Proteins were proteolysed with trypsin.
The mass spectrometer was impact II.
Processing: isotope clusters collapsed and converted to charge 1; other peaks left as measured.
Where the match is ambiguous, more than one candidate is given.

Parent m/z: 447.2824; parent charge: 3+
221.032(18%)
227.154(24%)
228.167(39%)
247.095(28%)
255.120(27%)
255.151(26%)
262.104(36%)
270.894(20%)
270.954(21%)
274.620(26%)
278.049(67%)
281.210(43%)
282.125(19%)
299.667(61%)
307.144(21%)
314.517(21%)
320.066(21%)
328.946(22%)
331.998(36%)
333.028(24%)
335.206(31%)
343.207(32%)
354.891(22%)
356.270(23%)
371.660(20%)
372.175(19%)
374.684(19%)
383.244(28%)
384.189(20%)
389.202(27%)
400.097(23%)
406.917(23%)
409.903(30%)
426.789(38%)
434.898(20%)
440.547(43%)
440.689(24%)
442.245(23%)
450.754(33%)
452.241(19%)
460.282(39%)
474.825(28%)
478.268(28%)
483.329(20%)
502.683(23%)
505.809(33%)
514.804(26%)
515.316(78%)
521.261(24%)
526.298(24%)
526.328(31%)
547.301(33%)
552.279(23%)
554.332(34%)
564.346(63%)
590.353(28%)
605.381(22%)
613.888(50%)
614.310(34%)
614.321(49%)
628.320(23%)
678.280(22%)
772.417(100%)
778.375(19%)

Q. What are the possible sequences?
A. IVVKKPQSLAEK, 0.99

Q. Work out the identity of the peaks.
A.
442.245: y8-NH3(2+)
450.754: y8(2+)
460.282: y4
505.809: y9-H2O(2+)
514.804: y9(2+)
547.301: y5
564.346: y10(2+)
613.888: y11(2+)
772.417: y7

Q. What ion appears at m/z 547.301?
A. The peak at m/z 547.301 is assigned to y5, which represents the last 5 residues (SLAEK), charge 1+.

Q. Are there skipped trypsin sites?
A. Cleavage did not occur after K4; the total is 1.

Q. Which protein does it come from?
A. DnaJ homolog 1, mitochondrial (MDJ1, P35191), residues 427 to 438.

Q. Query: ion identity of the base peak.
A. The peak at m/z 772.417 is assigned to y7, which represents the last 7 residues (PQSLAEK), charge 1+.